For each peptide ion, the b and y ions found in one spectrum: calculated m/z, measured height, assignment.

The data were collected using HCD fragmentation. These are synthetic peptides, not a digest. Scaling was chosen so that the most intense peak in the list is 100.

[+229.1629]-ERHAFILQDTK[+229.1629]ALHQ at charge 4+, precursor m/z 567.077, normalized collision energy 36
<peaks>
147.076,23 <y1>
258.161,3 <b2^2>
284.135,32 <y2>
397.219,2 <y3>
408.907,2 <b8^3>
435.743,9 <b5^2>
463.785,6 <y6^2>
468.257,3 <y4>
480.931,2 <b10^3>
492.285,14 <b6^2>
515.314,5 <b2>
548.827,17 <b7^2>
600.017,45 <b11^3>
612.856,8 <b8^2>
623.696,100 <b12^3>
641.869,2 <y9^2>
661.391,83 <b13^3>
670.370,26 <b9^2>
698.411,8 <y10^2>
707.077,6 <b14^3>
720.893,2 <b10^2>
771.946,5 <y11^2>
899.522,3 <b11^2>
935.041,5 <b12^2>
991.583,3 <b13^2>
</peaks>

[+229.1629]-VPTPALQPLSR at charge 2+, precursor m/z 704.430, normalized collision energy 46
<peaks>
175.119,60 <y1>
262.151,15 <y2>
329.239,100 <b1>
375.235,2 <y3>
426.291,6 <b2>
472.288,64 <y4>
527.339,32 <b3>
540.314,1 <y10^2>
600.346,11 <y5>
713.430,14 <y6>
784.468,12 <y7>
808.513,8 <b6>
881.520,31 <y8>
936.572,4 <b7>
982.568,4 <y9>
1079.621,43 <y10>
</peaks>

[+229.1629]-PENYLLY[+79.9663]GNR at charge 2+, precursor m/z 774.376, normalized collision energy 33
<peaks>
175.119,100 <y1>
289.162,12 <y2>
346.183,30 <y3>
456.266,64 <b2>
570.308,41 <b3>
589.213,26 <y4>
702.297,18 <y5>
733.372,67 <b4>
815.381,26 <y6>
846.456,82 <b5>
959.540,61 <b6>
978.444,29 <y7>
1092.487,41 <y8>
1202.570,22 <b7>
1259.591,11 <b8>
1373.634,51 <b9>
</peaks>

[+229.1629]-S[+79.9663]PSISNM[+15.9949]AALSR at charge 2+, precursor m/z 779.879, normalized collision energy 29
<peaks>
175.119,14 <y1>
262.151,5 <y2>
375.235,3 <y3>
397.169,100 <b1>
446.272,3 <y4>
664.345,1 <y6>
694.337,5 <b4>
778.388,2 <y7>
865.420,7 <y8>
895.412,2 <b6>
978.504,3 <y9>
1162.589,32 <y11>
1184.522,1 <b9>
</peaks>

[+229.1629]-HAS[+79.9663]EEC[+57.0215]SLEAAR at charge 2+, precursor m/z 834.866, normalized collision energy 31
<peaks>
175.119,74 <y1>
246.156,13 <y2>
317.193,63 <y3>
367.229,100 <b1>
438.266,42 <b2>
446.236,12 <y4>
559.320,5 <y5>
646.352,8 <y6>
806.383,32 <y7>
935.425,22 <y8>
1064.468,28 <y9>
</peaks>

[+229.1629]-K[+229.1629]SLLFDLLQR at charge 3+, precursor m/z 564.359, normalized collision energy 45
<peaks>
175.119,48 <y1>
294.218,8 <b1^2>
303.178,7 <y2>
337.734,22 <b2^2>
394.276,30 <b3^2>
416.262,6 <y3>
450.818,23 <b4^2>
524.352,9 <b5^2>
529.346,56 <y4>
581.865,100 <b6^2>
587.428,4 <b1>
638.407,4 <b7^2>
644.373,9 <y5>
674.460,4 <b2>
787.544,3 <b3>
791.441,10 <y6>
900.628,3 <b4>
904.525,8 <y7>
1017.609,3 <y8>
1104.641,9 <y9>
1162.724,8 <b6>
</peaks>

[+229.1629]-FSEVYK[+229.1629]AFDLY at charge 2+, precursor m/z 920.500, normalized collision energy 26
<peaks>
377.239,4 <b1>
464.271,2 <b2>
593.313,4 <b3>
606.855,8 <b6^2>
642.374,8 <b7^2>
692.382,5 <b4>
715.908,13 <b8^2>
773.421,100 <b9^2>
829.963,40 <b10^2>
855.445,3 <b5>
985.556,4 <y6>
1148.619,4 <y7>
1212.703,1 <b6>
1247.687,3 <y8>
1283.740,1 <b7>
1376.730,1 <y9>
1463.762,5 <y10>
</peaks>

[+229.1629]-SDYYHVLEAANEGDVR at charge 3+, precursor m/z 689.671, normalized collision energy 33
<peaks>
175.119,11 <y1>
274.187,41 <y2>
432.229,10 <b2>
446.236,6 <y4>
448.211,100 <b5^2>
497.745,33 <b6^2>
554.287,10 <b7^2>
575.278,4 <y5>
595.292,14 <b3>
618.809,20 <b8^2>
654.327,9 <b9^2>
655.328,4 <y12^2>
758.356,57 <b4>
760.358,16 <y7>
831.396,17 <y8>
895.415,10 <b5>
897.413,2 <b14^2>
960.438,17 <y9>
994.483,2 <b6>
1073.522,26 <y10>
1172.591,8 <y11>
</peaks>

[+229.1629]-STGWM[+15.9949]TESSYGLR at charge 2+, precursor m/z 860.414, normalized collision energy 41
<peaks>
175.119,100 <y1>
288.203,9 <y2>
317.202,56 <b1>
345.224,14 <y3>
418.250,34 <b2>
475.271,56 <b3>
508.288,24 <y4>
595.320,18 <y5>
661.351,53 <b4>
682.352,53 <y6>
808.386,5 <b5>
811.394,56 <y7>
909.434,4 <b6>
912.442,22 <y8>
1212.540,6 <b9>
</peaks>

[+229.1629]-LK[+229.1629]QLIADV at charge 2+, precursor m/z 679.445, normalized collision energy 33
<peaks>
233.113,2 <y2>
304.150,1 <y3>
343.254,4 <b1>
471.331,40 <b4^2>
527.873,63 <b5^2>
563.392,39 <b6^2>
620.905,100 <b7^2>
700.512,2 <b2>
828.571,2 <b3>
941.655,2 <b4>
1015.635,2 <y7>
1054.739,2 <b5>
</peaks>

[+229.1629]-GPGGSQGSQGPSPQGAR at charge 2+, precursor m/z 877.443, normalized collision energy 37
<peaks>
175.119,60 <y1>
246.156,7 <y2>
287.192,100 <b1>
303.178,23 <y3>
384.244,5 <b2>
431.236,6 <y4>
441.266,21 <b3>
498.287,26 <b4>
528.289,51 <y5>
585.319,32 <b5>
615.321,7 <y6>
712.374,38 <y7>
713.378,49 <b6>
734.350,37 <y16^2>
769.395,70 <y8>
770.399,42 <b7>
857.431,42 <b8>
897.454,22 <y9>
984.486,24 <y10>
985.490,76 <b9>
1041.507,57 <y11>
1042.511,69 <b10>
1139.564,3 <b11>
1169.566,20 <y12>
1226.596,60 <b12>
1256.598,19 <y13>
1313.619,20 <y14>
1370.641,19 <y15>
1451.708,14 <b14>
1467.693,72 <y16>
1508.729,9 <b15>
1579.766,35 <b16>
</peaks>

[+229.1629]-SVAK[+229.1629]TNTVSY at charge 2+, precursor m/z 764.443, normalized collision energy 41
<peaks>
182.081,10 <y1>
269.113,10 <y2>
317.202,53 <b1>
416.271,45 <b2>
473.310,14 <b5^2>
487.308,47 <b3>
530.332,100 <b6^2>
580.856,65 <b7^2>
630.390,14 <b8^2>
673.906,7 <b9^2>
844.566,8 <b4>
945.613,3 <b5>
1041.578,7 <y7>
1059.656,9 <b6>
1112.615,7 <y8>
1160.704,4 <b7>
1211.683,3 <y9>
</peaks>

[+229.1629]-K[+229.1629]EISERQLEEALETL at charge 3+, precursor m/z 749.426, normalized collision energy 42
<peaks>
132.102,61 <y1>
233.150,65 <y2>
294.218,6 <b1^2>
358.739,27 <b2^2>
415.281,10 <b3^2>
458.797,7 <b4^2>
523.318,10 <b5^2>
587.428,15 <b1>
601.369,21 <b6^2>
665.398,7 <b7^2>
716.471,14 <b2>
721.940,10 <b8^2>
786.461,36 <b9^2>
850.983,100 <b10^2>
886.501,41 <b11^2>
943.043,10 <b12^2>
1007.565,6 <b13^2>
1045.629,5 <b5>
1700.958,3 <b10>
</peaks>